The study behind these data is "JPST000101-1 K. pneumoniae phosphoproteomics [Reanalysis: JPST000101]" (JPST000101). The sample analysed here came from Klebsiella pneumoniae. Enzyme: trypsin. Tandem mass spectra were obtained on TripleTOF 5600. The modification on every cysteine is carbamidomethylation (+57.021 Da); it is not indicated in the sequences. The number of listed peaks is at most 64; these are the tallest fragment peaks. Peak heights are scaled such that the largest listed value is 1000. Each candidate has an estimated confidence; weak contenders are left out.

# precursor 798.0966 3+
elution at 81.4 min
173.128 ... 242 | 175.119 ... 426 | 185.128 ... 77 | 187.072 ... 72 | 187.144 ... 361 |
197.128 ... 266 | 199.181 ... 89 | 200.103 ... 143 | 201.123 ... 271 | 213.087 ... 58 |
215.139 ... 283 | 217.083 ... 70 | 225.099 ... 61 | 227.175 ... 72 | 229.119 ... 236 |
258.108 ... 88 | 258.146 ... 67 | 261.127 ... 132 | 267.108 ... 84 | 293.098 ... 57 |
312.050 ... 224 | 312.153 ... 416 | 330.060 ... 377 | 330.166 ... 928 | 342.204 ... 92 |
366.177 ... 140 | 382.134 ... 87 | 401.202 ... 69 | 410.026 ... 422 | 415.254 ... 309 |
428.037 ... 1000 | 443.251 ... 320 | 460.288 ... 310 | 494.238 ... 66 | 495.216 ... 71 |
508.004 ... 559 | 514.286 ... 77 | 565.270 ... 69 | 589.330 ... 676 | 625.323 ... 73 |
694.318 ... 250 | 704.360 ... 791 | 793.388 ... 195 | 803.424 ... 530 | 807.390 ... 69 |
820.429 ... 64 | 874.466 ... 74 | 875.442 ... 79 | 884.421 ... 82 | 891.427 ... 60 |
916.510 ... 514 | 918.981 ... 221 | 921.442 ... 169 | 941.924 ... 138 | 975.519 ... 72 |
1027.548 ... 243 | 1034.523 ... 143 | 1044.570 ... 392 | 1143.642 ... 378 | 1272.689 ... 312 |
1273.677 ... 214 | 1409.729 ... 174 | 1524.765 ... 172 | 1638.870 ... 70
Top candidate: LTDLIAQLDHEVQLVDETLAR
Estimated confidence: 99%
Modified residues: none; Elemental formula: C104H174N28O36; Error: +1.4 ppm; Explained intensity: 66%; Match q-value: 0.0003; Order not shown by the fragments: L1-T2, A6-L8, T18-A20
Marked peaks:
175.119 → y1
460.288 → y4
589.330 → y5
704.360 → y6
803.424 → y7
916.510 → y8
1044.570 → y9
1143.642 → y10
1272.689 → y11
1409.729 → y12
1524.765 → y13
918.981 → y16++
975.519 → y17++
215.139 → b2
330.166 → b3
443.251 → b4
625.323 → b11++
1027.548 → y9-NH3
874.466 → y15-H2O++
197.128 → b2-H2O
312.153 → b3-H2O
187.144 → a2
415.254 → a4
185.128 → internal-IA
199.181 → internal-LI-CO
200.103 → internal-AQ
201.123 → internal-DL-CO
217.083 → internal-TD
227.175 → internal-LI
229.119 → internal-DL
267.108 → internal-HE
342.204 → internal-DLI
366.177 → internal-LDH
382.134 → internal-DHE
494.238 → internal-QLDH
495.216 → internal-LDHE